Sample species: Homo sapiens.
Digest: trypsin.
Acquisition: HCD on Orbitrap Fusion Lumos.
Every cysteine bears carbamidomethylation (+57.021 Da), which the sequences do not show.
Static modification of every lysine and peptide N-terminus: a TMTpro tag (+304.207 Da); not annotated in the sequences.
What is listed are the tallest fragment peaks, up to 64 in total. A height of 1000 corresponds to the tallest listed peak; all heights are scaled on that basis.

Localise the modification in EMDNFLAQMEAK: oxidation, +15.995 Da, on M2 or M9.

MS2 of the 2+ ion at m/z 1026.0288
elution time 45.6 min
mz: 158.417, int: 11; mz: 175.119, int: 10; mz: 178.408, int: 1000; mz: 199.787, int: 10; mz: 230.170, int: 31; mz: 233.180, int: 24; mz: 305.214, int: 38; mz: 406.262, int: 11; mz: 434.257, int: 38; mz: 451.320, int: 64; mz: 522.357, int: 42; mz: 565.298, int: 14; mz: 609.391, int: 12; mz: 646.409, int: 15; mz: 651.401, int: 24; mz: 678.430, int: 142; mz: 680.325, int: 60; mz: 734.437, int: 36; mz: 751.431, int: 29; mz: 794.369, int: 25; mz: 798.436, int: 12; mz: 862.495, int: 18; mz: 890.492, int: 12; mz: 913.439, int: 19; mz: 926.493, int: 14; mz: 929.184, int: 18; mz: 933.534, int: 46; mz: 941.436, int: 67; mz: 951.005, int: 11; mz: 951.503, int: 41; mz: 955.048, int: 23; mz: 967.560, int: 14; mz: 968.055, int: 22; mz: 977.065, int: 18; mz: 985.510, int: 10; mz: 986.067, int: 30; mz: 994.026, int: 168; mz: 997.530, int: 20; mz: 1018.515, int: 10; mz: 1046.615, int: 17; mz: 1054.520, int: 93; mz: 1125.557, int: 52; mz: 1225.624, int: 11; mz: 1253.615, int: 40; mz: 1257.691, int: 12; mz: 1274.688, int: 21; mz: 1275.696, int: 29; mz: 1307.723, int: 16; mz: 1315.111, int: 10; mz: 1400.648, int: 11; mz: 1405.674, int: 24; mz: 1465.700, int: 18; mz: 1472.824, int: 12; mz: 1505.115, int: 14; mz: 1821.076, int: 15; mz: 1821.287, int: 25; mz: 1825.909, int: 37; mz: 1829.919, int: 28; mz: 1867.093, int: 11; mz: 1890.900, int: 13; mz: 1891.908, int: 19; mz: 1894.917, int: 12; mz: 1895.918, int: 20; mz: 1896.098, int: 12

The site that agrees with b(3) at 680.325, b(5) at 941.436 and b(6) at 1054.520 is M9 and not M2. The modification is placed on M9, which gives EMDNFLAQM(ox)EAK.

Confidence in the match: 0.99
Peak labels: 994.026: parent-CH4SO²⁺, 1054.520: b(6), 941.436: b(5), 451.320: y(1), 680.325: b(3), 1125.557: b(7), 933.534: y(6)-CH4SO, 522.357: y(2), 1253.615: b(8), 305.214: whole tag, 434.257: b(1), 734.437: y(4)-CH4SO, 794.369: b(4), 651.401: y(3), 997.530: y(6), 913.439: a(5), 1465.700: b(10)-CH4SO, 862.495: y(5)-CH4SO, 1046.615: y(7)-CH4SO, 1307.723: y(9)-CH4SO, 926.493: y(5), 565.298: b(2), 798.436: y(4), 1257.691: y(8), 406.262: a(1), 1225.624: a(8), 1400.648: b(9)